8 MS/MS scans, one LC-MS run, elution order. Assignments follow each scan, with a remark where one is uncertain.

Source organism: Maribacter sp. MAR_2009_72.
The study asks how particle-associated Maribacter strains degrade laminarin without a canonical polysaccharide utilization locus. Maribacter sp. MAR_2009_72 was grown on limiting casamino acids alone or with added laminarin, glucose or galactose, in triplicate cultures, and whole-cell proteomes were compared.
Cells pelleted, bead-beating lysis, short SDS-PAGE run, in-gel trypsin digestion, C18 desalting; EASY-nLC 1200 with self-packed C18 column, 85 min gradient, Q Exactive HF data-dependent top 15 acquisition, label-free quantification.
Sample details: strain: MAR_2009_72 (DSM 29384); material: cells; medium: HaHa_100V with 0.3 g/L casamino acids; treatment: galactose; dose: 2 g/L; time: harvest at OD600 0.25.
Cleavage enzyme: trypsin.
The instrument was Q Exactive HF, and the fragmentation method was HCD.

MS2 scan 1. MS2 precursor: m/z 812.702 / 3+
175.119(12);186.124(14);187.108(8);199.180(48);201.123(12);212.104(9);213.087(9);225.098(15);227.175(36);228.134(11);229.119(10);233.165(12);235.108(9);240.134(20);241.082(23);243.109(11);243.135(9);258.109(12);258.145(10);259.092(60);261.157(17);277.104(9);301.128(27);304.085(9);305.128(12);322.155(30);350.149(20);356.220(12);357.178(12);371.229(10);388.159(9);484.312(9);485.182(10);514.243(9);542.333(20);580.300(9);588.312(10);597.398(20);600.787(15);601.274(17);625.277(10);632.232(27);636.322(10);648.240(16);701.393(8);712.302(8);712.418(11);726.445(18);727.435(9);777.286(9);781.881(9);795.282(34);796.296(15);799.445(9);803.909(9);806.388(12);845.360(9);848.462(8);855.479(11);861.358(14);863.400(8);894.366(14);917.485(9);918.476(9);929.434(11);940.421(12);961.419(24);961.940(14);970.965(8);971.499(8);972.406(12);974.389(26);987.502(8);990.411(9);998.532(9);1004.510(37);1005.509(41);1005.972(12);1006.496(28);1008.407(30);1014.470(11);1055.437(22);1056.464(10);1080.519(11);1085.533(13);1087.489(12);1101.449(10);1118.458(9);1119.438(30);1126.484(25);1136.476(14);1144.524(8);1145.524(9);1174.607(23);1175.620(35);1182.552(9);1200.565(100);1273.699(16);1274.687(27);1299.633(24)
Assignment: LLEKLEEDDDVQNVYHSMEE via the M+1 peak, probability 99%
Calculated monoisotopic mass: 2434.0846 Da
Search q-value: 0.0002
Explained peaks: [(199.180, "a2"), (227.175, "b2"), (259.092, "y2-H2O"), (277.104, "y2"), (356.220, "b3"), (371.229, "int(LEK)"), (388.159, "int(YHS)"), (484.312, "b4"), (485.182, "int(HSME)"), (514.243, "int(NVYH)"), (597.398, "b5"), (600.787, "b10++"), (632.232, "y5"), (726.445, "b6"), (777.286, "y6-H2O"), (855.479, "b7"), (894.366, "y7"), (970.965, "b16++"), (990.411, "y8-H2O"), (1005.972, "b17-NH3++"), (1008.407, "y8"), (1014.470, "b17++"), (1085.533, "b9"), (1118.458, "y9-H2O"), (1119.438, "y9-NH3"), (1136.476, "y9"), (1144.524, "b19++"), (1182.552, "b10-H2O"), (1200.565, "b10"), (1299.633, "b11")]

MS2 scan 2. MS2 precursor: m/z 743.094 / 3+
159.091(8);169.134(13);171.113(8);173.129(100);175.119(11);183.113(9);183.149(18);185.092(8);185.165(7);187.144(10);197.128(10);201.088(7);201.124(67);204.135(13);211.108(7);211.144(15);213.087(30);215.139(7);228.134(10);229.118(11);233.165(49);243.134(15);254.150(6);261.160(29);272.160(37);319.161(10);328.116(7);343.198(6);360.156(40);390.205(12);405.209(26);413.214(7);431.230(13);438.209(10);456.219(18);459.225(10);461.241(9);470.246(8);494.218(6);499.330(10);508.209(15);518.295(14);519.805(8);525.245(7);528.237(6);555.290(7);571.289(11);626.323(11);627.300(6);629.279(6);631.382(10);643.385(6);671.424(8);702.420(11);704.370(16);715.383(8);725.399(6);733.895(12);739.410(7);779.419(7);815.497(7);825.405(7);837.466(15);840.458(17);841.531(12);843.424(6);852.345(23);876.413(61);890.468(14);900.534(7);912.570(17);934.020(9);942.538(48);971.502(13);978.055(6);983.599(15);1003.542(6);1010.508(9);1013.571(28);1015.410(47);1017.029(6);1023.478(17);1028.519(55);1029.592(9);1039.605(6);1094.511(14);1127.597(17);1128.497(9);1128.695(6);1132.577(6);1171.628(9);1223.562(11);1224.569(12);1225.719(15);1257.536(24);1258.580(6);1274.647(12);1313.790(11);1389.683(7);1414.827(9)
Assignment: TVAAPIMQTGKVDVLALIGNSK via the M+1 peak, probability 99%
Calculated monoisotopic mass: 2225.2453 Da
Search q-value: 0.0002
Explained peaks: [(173.129, "a2"), (183.113, "b2-H2O"), (201.124, "b2"), (254.150, "b3-H2O"), (272.160, "b3"), (343.198, "b4"), (405.209, "y4"), (470.246, "int(PIMQ)"), (518.295, "y5"), (571.289, "int(PIMQT)"), (631.382, "y6"), (702.420, "y7"), (815.497, "y8"), (837.466, "y16++"), (934.020, "y18-NH3++"), (942.538, "y18++"), (978.055, "y19++"), (1013.571, "y20++"), (1029.592, "y10"), (1313.790, "y13"), (1414.827, "y14")]

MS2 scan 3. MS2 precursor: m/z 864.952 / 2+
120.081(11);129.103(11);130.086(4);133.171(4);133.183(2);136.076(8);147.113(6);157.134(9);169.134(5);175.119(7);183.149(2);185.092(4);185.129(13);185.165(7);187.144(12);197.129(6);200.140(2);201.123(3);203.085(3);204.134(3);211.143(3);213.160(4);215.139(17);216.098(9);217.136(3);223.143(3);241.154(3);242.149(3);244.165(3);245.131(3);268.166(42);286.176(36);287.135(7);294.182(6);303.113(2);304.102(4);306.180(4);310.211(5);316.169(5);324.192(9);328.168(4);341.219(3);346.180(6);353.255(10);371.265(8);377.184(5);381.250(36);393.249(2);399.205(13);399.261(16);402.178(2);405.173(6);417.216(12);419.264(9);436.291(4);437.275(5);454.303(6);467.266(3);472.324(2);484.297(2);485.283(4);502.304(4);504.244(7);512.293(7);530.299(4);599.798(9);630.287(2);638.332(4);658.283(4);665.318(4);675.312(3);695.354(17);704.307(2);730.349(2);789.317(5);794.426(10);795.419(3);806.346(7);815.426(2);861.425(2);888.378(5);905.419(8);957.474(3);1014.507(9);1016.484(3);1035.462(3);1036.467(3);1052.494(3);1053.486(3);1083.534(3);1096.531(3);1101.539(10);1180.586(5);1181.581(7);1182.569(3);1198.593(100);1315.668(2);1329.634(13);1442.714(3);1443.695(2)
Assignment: ALTLMPSGYVGNMVFK via the M+1 peak, probability 99%
Calculated monoisotopic mass: 1726.8786 Da
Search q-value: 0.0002
Explained peaks: [(120.081, "imm F"), (129.103, "y1-H2O"), (130.086, "y1-NH3"), (136.076, "imm Y"), (147.113, "y1"), (157.134, "a2"), (185.092, "int(PS)"), (185.129, "b2"), (187.144, "int(LT-CO)"), (197.129, "int(LT-H2O)"), (215.139, "int(LT)"), (217.136, "int(LM-CO)"), (245.131, "int(LM)"), (268.166, "b3-H2O"), (286.176, "b3"), (294.182, "y2"), (303.113, "int(GNM)"), (328.168, "int(TLM-H2O)"), (346.180, "int(TLM)"), (371.265, "a4"), (377.184, "int(GYVG)"), (381.250, "b4-H2O"), (393.249, "y3"), (399.261, "b4"), (402.178, "int(VGNM)"), (502.304, "a5"), (504.244, "int(PSGYV)"), (512.293, "b5-H2O"), (530.299, "b5"), (599.798, "y11++"), (638.332, "y5"), (665.318, "y12++"), (695.354, "y6"), (794.426, "y7"), (1014.507, "y9"), (1083.534, "y10-H2O"), (1101.539, "y10"), (1180.586, "y11-H2O"), (1181.581, "y11-H2O 13C"), (1198.593, "y11"), (1329.634, "y12"), (1442.714, "y13")]

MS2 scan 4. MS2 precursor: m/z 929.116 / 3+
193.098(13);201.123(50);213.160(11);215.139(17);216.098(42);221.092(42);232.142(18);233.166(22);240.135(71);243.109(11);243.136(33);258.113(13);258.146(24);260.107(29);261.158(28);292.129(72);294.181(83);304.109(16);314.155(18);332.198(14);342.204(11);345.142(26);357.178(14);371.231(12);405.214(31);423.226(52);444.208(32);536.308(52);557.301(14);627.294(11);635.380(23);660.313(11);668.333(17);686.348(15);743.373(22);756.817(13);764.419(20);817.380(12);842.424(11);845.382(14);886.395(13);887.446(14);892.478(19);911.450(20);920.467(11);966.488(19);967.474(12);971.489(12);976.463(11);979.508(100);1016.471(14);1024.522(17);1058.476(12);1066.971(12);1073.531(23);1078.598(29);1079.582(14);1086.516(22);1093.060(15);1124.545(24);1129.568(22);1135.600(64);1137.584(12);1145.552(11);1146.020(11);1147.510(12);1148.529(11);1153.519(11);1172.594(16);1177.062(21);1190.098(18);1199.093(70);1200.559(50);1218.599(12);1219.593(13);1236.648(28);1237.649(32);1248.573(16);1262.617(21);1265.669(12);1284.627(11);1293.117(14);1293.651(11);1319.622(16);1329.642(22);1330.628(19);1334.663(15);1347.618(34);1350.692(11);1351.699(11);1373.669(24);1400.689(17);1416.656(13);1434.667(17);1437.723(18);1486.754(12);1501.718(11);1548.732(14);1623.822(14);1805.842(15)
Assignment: VTMQNLFHDGGFSNTGVSQEVIEKF via the M+1 peak, probability 99%
Calculated monoisotopic mass: 2783.3225 Da
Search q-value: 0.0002
Protein match: Enoyl-[acyl-carrier-protein] reductase [NADH] (SAMN05192540_3339, A0A1H4T2U1)
Explained peaks: [(201.123, "b2"), (240.135, "int(TGV-H2O)"), (258.146, "int(TGV)"), (292.129, "int(GFS)"), (294.181, "y2"), (314.155, "b3-H2O"), (342.204, "int(EVI)"), (345.142, "int(SQE)"), (357.178, "int(QEV)"), (371.231, "int(IEK)"), (405.214, "y3-H2O"), (423.226, "y3"), (444.208, "int(VSQE)"), (536.308, "y4"), (635.380, "y5"), (764.419, "y6"), (892.478, "y7"), (971.489, "b8"), (979.508, "y8"), (1066.971, "b20-NH3++"), (1086.516, "b9"), (1135.600, "y10"), (1200.559, "b11"), (1236.648, "y11"), (1237.649, "y11 13C"), (1319.622, "a12"), (1347.618, "b12"), (1350.692, "y12"), (1351.699, "y12 13C"), (1437.723, "y13"), (1805.842, "b17")]

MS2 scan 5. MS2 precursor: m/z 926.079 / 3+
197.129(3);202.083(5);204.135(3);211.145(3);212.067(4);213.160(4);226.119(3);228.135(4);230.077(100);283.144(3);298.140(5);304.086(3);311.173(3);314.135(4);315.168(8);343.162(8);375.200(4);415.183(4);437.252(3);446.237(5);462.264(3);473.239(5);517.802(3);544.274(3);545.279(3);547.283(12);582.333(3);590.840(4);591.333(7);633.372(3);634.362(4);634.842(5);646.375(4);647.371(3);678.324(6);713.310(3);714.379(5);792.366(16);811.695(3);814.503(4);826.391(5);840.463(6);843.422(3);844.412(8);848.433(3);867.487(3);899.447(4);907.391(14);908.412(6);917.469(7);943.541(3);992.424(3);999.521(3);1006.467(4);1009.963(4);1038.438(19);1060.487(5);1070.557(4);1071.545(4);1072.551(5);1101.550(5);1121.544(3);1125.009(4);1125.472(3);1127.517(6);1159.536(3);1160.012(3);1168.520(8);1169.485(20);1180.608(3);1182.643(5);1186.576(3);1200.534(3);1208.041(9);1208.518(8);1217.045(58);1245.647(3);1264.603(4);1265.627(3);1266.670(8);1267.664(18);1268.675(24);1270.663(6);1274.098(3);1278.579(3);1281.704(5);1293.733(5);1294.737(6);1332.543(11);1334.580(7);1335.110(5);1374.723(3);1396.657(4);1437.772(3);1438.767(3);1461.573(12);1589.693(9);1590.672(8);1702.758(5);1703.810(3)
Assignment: NN(+0.98)LPSETSQTLKEYMMDNMTAAER via the M+1 peak, probability 45%; else N(+0.98)NLPSETSQTLKEYMMDNMTAAER via the M+1 peak, probability 45%
Explained peaks, assuming the first: [(202.083, "a2"), (211.145, "int(LP)"), (212.067, "b2-H2O"), (230.077, "b2"), (314.135, "int(PSE)"), (315.168, "a3"), (343.162, "b3"), (375.200, "y3"), (415.183, "int(PSET)"), (446.237, "y4"), (547.283, "y5"), (678.324, "y6"), (792.366, "y7"), (811.695, "y21+++"), (907.391, "y8"), (992.424, "b17++"), (1009.963, "y17++"), (1038.438, "y9"), (1060.487, "y18++"), (1125.009, "y19++"), (1160.012, "y20-NH3++"), (1168.520, "y20++"), (1169.485, "y10"), (1186.576, "b11"), (1208.041, "y21-H2O++"), (1208.518, "y21-NH3++"), (1217.045, "y21++"), (1332.543, "y11"), (1461.573, "y12"), (1589.693, "y13"), (1702.758, "y14")]

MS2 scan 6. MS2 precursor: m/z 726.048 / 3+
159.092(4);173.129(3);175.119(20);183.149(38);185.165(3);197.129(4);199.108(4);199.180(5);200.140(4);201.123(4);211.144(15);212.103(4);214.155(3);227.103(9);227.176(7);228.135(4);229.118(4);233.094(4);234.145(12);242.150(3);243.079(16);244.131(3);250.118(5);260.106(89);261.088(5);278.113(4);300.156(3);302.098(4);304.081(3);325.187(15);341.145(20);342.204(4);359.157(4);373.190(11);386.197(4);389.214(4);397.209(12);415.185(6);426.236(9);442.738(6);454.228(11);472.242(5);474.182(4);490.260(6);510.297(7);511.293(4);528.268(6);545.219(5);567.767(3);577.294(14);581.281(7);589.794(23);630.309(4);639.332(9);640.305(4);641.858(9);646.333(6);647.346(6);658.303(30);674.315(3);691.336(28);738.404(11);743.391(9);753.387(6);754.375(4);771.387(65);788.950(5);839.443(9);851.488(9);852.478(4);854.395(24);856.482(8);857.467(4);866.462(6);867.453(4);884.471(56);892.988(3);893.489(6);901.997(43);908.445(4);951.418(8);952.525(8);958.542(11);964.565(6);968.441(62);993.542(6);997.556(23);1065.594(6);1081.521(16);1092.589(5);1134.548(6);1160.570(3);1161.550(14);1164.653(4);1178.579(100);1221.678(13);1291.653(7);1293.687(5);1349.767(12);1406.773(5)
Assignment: DKDDALILLPINYNSTVDR via the M+1 peak, probability 99%
Calculated monoisotopic mass: 2174.1219 Da
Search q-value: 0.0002
Explained peaks: [(173.129, "int(TV-CO)"), (175.119, "y1"), (183.149, "int(LP-CO)"), (199.180, "int(LI-CO)"), (200.140, "int(IN-CO)"), (201.123, "int(TV)"), (211.144, "int(LP)"), (227.103, "b2-NH3"), (227.176, "int(LI)"), (228.135, "int(IN)"), (244.131, "b2"), (250.118, "int(NY-CO)"), (278.113, "int(NY)"), (300.156, "int(DAL)"), (302.098, "int(DDA)"), (325.187, "int(PIN)"), (341.145, "b3-H2O"), (359.157, "b3"), (386.197, "b7++"), (389.214, "y3"), (415.185, "int(DDAL)"), (442.738, "b8++"), (474.182, "b4"), (490.260, "y4"), (545.219, "b5"), (577.294, "y5"), (581.281, "y10-NH3++"), (589.794, "y10++"), (630.309, "a6"), (646.333, "y11++"), (658.303, "b6"), (674.315, "y6-NH3"), (691.336, "y6"), (743.391, "a7"), (771.387, "b7"), (854.395, "y7"), (856.482, "a8"), (866.462, "b8-H2O"), (867.453, "b8-NH3"), (884.471, "b8"), (951.418, "y8-NH3"), (968.441, "y8"), (997.556, "b9"), (1081.521, "y9"), (1160.570, "y10-H2O"), (1161.550, "y10-NH3"), (1178.579, "y10"), (1291.653, "y11")]

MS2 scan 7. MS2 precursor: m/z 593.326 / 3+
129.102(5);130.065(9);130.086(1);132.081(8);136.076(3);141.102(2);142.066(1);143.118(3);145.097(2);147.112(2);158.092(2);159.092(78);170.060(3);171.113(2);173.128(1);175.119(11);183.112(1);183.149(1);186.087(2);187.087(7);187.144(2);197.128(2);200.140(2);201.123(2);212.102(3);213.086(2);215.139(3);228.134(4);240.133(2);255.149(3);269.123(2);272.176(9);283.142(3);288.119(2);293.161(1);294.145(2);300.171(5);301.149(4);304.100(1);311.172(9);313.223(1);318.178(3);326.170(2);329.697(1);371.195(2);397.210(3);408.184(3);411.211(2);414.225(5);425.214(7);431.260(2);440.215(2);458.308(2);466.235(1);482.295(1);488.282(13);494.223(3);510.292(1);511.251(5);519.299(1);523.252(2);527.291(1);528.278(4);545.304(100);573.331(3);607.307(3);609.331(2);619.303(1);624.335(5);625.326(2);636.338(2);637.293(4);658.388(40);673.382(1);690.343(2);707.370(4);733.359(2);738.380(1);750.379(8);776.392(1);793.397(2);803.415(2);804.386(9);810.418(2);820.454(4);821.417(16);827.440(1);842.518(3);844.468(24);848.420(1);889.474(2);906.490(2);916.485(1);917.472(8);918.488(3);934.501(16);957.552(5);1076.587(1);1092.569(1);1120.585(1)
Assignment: NPVNPDLALWLGGIE(+14.02)R, probability 90%
Calculated monoisotopic mass: 1776.9523 Da
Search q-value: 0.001
Explained peaks: [(143.118, "int(LG-CO)"), (158.092, "y1-NH3"), (159.092, "imm W"), (171.113, "int(LG)"), (175.119, "y1"), (197.128, "int(PV)"), (212.102, "b2"), (213.086, "int(PD)"), (228.134, "int(LGG)"), (293.161, "b3-H2O"), (294.145, "b3-NH3"), (300.171, "y2-H2O"), (301.149, "y2-NH3"), (311.172, "b3"), (318.178, "y2"), (326.170, "int(PDL)"), (329.697, "y6++"), (371.195, "int(GGIE(+14.02))"), (397.210, "int(PDLA)"), (408.184, "b4-NH3"), (414.225, "y7-NH3++"), (425.214, "b4"), (431.260, "y3"), (440.215, "int(NPDL)"), (488.282, "y4"), (510.292, "int(PDLAL)"), (523.252, "int(PVNPD)"), (527.291, "y5-H2O"), (528.278, "y5-NH3"), (545.304, "y5"), (636.338, "int(PVNPDL)"), (637.293, "b6"), (658.388, "y6"), (733.359, "b7-NH3"), (750.379, "b7"), (804.386, "b8-NH3"), (821.417, "b8"), (827.440, "y7-NH3"), (844.468, "y7"), (916.485, "b9-H2O"), (917.472, "b9-NH3"), (934.501, "b9"), (957.552, "y8"), (1120.585, "b10")]

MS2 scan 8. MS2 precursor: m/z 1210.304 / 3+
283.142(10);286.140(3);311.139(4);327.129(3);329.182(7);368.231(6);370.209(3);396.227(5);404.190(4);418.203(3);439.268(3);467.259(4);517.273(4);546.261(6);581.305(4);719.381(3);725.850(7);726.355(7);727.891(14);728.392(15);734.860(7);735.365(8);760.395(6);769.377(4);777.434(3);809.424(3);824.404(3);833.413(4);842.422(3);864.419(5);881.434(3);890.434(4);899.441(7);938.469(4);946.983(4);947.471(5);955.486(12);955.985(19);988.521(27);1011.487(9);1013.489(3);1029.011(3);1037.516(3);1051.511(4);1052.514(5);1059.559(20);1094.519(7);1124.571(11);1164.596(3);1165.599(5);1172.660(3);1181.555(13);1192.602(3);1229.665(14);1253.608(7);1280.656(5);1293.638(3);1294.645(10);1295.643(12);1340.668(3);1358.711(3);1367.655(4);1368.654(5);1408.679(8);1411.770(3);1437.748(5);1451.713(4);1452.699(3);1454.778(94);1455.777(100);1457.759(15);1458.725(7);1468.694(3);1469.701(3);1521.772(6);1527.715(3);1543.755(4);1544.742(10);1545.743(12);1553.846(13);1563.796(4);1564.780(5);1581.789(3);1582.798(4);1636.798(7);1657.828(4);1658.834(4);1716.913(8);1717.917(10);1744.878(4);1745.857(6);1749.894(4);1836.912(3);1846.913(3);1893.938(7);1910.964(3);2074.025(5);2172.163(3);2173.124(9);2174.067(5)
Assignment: IQQLHDEFIENTITN(+0.98)LYVPQGIAPNFLINDR via the M+2 peak, probability 60%; else IQQLHDEFIEN(+0.98)TITNLYVPQGIAPNFLINDR via the M+2 peak, probability 15%; else IQQLHDEFIENTITNLYVPQGIAPNFLINDR via the M+3 peak, probability 15%
A deamidated peptide is hard to tell from a heavier isotope of the unmodified one.
Explained peaks, assuming the first: [(283.142, "int(PQG)"), (329.182, "int(NTI)"), (370.209, "b3"), (396.227, "int(PQGI)"), (404.190, "y3"), (467.259, "int(PQGIA)"), (517.273, "y4"), (719.381, "y13-NH3++"), (725.850, "b12-H2O++"), (726.355, "b12-NH3++"), (727.891, "y13++"), (728.392, "y13++ 13C"), (734.860, "b12++"), (735.365, "b6"), (760.395, "y6-NH3"), (777.434, "y6"), (833.413, "b14-NH3++"), (864.419, "b7"), (890.434, "b15-H2O++"), (899.441, "b15++"), (946.983, "b16-H2O++"), (947.471, "b16-NH3++"), (955.985, "b16++"), (988.521, "y8"), (1011.487, "b8"), (1029.011, "b17-NH3++"), (1037.516, "b17++"), (1059.559, "y9"), (1124.571, "b9"), (1172.660, "y10"), (1229.665, "y11"), (1253.608, "b10"), (1367.655, "b11"), (1368.654, "b11 13C"), (1437.748, "y13-NH3"), (1454.778, "y13"), (1455.777, "y13 13C"), (1468.694, "b12"), (1469.701, "b12 13C"), (1553.846, "y14"), (1563.796, "b13-H2O"), (1564.780, "b13-NH3"), (1581.789, "b13"), (1582.798, "b13 13C"), (1716.913, "y15"), (1717.917, "y15 13C"), (1893.938, "b16-NH3"), (1910.964, "b16"), (2074.025, "b17"), (2173.124, "b18")]